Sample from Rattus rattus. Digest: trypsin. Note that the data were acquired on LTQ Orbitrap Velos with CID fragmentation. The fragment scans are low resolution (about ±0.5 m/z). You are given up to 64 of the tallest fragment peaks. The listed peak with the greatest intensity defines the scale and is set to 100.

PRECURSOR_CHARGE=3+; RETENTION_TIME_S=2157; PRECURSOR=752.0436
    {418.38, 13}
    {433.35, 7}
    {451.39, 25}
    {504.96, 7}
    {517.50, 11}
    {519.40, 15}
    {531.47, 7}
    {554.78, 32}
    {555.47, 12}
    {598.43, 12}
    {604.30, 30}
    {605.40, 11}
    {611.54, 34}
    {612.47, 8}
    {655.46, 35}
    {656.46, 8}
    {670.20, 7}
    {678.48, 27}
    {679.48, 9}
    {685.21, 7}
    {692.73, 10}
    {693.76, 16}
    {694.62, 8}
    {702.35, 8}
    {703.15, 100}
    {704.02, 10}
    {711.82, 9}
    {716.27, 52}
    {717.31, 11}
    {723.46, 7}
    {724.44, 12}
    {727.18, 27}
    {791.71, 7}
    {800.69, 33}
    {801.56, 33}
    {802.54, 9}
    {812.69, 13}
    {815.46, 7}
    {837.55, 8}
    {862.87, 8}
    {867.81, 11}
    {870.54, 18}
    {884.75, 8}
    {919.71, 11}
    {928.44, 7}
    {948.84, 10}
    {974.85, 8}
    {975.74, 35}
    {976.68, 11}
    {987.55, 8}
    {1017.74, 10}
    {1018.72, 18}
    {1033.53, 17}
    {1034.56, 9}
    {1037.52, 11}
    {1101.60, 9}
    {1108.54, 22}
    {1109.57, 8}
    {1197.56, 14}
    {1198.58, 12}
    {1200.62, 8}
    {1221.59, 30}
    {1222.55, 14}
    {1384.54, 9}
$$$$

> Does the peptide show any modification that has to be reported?
Yes (an iTRAQ 8-plex tag on the N-terminus, oxidation on M2, oxidation on M13 and an iTRAQ 8-plex tag on K14).

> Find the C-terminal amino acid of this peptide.
That is lysine (K).

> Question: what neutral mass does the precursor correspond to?
The value is 2253.109 Da, the product of (m/z − 1.00728) and 3.

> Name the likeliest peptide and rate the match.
{"(itraq8)-QM(ox)QEAEAIYQSGM(ox)K(itraq8)": "high"}

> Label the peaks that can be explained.
mz,ion
451.39,y_1 +K(itraq8)
598.43,y_2 +M(ox)
655.46,y_3 +G
870.54,y_5 +QS
1033.53,y_6 +Y
517.50,y_6^2
837.55,b_4
1037.52,b_6 +AE
1108.54,b_7 +A
554.78,b_7^2
1221.59,b_8 +I
611.54,b_8^2
800.69,b_11^2 +YQS
724.44,y_4-H2O
1200.62,y_8-NH3
656.46,y_3+i
1034.56,y_6+i
1109.57,b_7+i
1222.55,b_8+i

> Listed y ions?
y1, y2, y3, y5 and y6.

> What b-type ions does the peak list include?
b4, b6, b7, b8 and b11.

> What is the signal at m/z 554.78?
It is b_7^2 at m/z 554.78: the first 7 residues (QMQEAEA), charge 2+.